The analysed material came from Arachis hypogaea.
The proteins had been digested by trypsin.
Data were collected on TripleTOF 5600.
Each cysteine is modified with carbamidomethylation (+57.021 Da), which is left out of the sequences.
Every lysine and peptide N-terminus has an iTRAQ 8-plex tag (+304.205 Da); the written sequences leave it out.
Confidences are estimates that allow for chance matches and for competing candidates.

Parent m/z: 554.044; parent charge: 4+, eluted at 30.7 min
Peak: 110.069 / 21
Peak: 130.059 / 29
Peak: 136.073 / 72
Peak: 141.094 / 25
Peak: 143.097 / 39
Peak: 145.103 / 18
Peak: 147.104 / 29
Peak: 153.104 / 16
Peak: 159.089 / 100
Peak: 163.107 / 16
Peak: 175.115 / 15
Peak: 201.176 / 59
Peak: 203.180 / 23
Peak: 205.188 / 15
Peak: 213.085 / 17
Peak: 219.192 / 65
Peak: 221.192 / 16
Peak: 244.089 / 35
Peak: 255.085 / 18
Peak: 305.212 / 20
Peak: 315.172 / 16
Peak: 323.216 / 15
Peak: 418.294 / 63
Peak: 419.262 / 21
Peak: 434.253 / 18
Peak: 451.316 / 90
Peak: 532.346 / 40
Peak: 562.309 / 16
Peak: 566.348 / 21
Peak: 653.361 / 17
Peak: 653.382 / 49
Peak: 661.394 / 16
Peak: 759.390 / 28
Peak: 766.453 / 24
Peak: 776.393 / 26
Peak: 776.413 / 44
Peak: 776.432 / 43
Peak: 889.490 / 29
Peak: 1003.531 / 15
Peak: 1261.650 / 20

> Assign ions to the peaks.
{"y1": 451.316, "y2": 566.348, "y3": 653.382, "y4": 766.453, "b1": 418.294, "b2": 532.346, "b3": 661.394, "b4": 776.413, "b5": 889.490, "b6": 1003.531, "b4-NH3": 759.390, "cleaved tag": 305.212}

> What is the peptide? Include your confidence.
LNEDINEEWISDK
Posterior probability: 0.99
Alternative assignments: none in contention

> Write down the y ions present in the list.
y1, y2, y3 and y4.